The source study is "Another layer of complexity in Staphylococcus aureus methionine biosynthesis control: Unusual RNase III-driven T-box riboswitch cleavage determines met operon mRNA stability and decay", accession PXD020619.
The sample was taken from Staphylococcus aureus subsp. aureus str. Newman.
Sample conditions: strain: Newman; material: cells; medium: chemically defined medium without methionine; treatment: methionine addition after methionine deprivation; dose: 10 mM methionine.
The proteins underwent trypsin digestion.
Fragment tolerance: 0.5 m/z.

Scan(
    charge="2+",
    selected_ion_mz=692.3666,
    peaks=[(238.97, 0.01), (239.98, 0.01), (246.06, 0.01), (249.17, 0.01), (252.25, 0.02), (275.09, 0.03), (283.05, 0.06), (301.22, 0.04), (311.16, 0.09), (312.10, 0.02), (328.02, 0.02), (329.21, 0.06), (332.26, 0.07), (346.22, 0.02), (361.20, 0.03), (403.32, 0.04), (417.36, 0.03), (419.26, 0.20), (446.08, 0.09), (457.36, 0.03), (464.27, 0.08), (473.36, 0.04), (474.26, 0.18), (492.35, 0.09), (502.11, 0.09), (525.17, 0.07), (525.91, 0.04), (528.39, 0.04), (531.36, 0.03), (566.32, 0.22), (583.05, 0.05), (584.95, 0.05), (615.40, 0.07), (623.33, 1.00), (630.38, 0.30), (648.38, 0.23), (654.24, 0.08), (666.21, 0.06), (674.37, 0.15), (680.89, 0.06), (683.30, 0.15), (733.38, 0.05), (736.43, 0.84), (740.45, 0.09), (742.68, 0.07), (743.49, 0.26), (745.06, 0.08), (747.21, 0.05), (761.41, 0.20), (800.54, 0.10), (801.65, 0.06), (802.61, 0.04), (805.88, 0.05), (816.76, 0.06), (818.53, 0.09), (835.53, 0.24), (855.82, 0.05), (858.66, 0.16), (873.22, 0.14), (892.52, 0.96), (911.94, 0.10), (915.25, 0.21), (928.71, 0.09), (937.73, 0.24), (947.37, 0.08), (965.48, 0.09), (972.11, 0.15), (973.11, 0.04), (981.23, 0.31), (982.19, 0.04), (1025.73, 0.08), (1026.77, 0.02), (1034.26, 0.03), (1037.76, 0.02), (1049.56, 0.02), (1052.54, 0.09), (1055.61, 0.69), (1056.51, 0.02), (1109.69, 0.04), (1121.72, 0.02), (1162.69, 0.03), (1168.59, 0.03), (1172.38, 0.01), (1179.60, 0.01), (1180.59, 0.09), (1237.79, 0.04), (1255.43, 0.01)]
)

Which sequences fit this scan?
#1 AGSIYGVIGFSGAGK (confidence 0.99)

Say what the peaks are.
623.33 -> y7, 892.52 -> y10, 736.43 -> y8, 1055.61 -> y11, 630.38 -> b7-H2O, 743.49 -> b8-H2O, 835.53 -> y9, 648.38 -> b7, 566.32 -> y6, 419.26 -> y5, 761.41 -> b8, 474.26 -> b5-H2O, 683.30 -> p-H2O 2+, 800.54 -> b9-H2O, 818.53 -> b9, 492.35 -> b5, 965.48 -> b10, 1052.54 -> b11, 1180.59 -> b13, 311.16 -> b4-H2O, 464.27 -> a5, 332.26 -> y4, 329.21 -> b4, 801.65 -> b9-H2O iso1, 584.95 -> y12 2+, 1109.69 -> b12, 528.39 -> y11 2+, 301.22 -> a4, 531.36 -> b6-H2O, 1162.69 -> b13-H2O, 1168.59 -> y12, 275.09 -> y3, 1056.51 -> y11 iso1

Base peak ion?
The signal at m/z 623.33 corresponds to y7, namely the last 7 residues (GFSGAGK), charge 1+.

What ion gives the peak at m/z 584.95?
m/z 584.95 is y12 2+: the last 12 residues (IYGVIGFSGAGK), charge 2+.

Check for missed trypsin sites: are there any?
No.